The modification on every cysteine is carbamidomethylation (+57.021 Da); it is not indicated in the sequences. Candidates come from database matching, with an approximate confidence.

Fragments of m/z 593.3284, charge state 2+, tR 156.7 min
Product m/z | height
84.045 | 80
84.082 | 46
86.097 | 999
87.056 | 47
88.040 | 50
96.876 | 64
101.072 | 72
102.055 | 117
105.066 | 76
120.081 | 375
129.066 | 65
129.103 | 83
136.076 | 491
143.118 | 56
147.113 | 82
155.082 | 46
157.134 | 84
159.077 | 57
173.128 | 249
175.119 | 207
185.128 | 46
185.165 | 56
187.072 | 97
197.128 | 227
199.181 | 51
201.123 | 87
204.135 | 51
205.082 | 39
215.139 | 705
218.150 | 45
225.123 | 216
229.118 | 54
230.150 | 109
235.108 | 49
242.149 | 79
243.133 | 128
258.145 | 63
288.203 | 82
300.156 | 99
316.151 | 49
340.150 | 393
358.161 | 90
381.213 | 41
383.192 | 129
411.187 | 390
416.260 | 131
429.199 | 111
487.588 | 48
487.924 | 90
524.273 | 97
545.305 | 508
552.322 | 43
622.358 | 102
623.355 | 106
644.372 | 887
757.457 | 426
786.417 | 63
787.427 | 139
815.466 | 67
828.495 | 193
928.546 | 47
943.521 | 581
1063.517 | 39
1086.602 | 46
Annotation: y1 +R 175.119 | y2 +L 288.203 | y3 +Q 416.260 | y4 +E 545.305 | y5 +V 644.372 | y6 +L 757.457 | y7 +A 828.495 | y8 +D 943.521 | b2 +EI 243.133 | b3 +D 358.161 | b4 +A 429.199 | b2-H2O 225.123 | b3-H2O 340.150 | b4-H2O 411.187 | b5-H2O 524.273 | a1 102.055 | a2 215.139 | internal AL-CO 157.134 | internal DA-CO 159.077 | internal AL 185.128 | internal DA 187.072 | internal ID-CO 201.123 | internal ID 229.118 | internal QL 242.149 | internal IDA 300.156 | imm. E-H2O 84.045 | imm. L/I 86.097 | imm. D 88.040 | imm. Q 101.072
Plausible peptides:
1. EIDALVEQLR - confident
Mods: none | Theoretical neutral mass: 1184.6401 Da | Precursor mass error: +1.8 ppm | Bonds covered: 8 of 9 | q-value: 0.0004 | Precursor neutral mass: 1184.642 Da

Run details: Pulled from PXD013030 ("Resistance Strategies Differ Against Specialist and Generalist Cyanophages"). Sample conditions: organism: Synechococcus; treatment: cyanophage infection. The digestion used trypsin. The spectra come from Q Exactive, and fragmentation was by HCD.